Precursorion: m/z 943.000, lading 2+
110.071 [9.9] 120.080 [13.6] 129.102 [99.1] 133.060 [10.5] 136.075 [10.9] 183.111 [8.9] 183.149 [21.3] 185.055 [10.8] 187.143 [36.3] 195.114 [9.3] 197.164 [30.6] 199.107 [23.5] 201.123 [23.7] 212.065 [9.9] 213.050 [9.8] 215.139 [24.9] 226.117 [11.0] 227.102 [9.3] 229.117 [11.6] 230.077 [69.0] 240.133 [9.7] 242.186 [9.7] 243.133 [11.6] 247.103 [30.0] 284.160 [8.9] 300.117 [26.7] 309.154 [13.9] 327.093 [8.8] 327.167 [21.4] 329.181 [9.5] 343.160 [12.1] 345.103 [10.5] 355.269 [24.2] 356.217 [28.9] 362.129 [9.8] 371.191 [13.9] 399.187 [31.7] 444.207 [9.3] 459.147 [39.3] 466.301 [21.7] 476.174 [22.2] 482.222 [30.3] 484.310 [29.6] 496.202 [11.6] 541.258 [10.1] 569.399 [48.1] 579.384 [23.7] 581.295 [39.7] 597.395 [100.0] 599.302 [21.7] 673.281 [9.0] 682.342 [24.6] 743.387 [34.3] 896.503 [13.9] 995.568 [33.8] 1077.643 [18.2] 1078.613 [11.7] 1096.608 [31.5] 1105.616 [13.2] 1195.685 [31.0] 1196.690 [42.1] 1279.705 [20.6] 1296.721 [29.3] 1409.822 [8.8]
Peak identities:
| m/z | ion |
|---|---|
| 133.060 | y1 +N |
| 247.103 | y2 +N |
| 362.129 | y3 +D |
| 476.174 | y4 +N |
| 242.186 | b2 +KL |
| 355.269 | b3 +L |
| 484.310 | b4 +E |
| 597.395 | b5 +I |
| 896.503 | b8 +PSD |
| 995.568 | b9 +V |
| 1096.608 | b10 +T |
| 1195.685 | b11 +V |
| 1296.721 | b12 +T |
| 1409.822 | b13 +L |
| 230.077 | y2-NH3 |
| 345.103 | y3-NH3 |
| 459.147 | y4-NH3 |
| 673.281 | y6-NH3 |
| 466.301 | b4-H2O |
| 579.384 | b5-H2O |
| 1078.613 | b10-H2O |
| 1279.705 | b12-NH3 |
| 569.399 | a5 |
| 183.111 | internal VT-H2O |
| 187.143 | internal TL-CO |
| 201.123 | internal VT |
| 215.139 | internal TL |
| 243.133 | internal LE |
| 300.117 | internal PSD |
| 329.181 | internal TLN |
| 343.160 | internal LND |
| 356.217 | internal LLE |
| 399.187 | internal PSDV |
| 444.207 | internal TLND |
| 599.302 | internal PSDVTV |
| 1196.690 | b11 isotope |
Hits: {"KLLEIPSDVTVTLNDNN": "almost certain"}
Chemical formula: C81H137N21O30; Intensity explained: 63%; Protein match: Large ribosomal subunit protein uL6 (rplF, P46898); Protein's organism: Bacillus subtilis; Specificity: one end was not made by the enzyme; Residues whose order the peaks leave open: K1-L2, P6-D8

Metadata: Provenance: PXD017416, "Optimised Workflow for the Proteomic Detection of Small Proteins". Sample species: Bacillus subtilis subsp. subtilis str. 168. Digestion of the proteins employed trypsin. MS2 fragmentation method: HCD.